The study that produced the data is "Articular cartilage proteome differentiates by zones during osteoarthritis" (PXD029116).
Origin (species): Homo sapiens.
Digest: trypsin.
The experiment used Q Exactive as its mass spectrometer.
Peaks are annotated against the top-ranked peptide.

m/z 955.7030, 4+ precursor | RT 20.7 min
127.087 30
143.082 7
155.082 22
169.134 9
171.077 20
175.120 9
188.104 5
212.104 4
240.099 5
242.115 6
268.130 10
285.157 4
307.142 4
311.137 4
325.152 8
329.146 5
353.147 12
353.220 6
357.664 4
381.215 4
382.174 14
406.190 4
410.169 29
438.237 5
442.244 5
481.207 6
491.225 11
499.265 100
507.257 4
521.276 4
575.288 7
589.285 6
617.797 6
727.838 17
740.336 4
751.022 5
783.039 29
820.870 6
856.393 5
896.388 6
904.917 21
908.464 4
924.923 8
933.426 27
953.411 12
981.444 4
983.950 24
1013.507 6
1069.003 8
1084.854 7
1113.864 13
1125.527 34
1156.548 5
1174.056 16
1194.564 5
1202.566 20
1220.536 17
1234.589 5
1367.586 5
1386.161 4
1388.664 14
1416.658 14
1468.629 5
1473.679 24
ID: no reliable match
Measured neutral mass: 3818.783 Da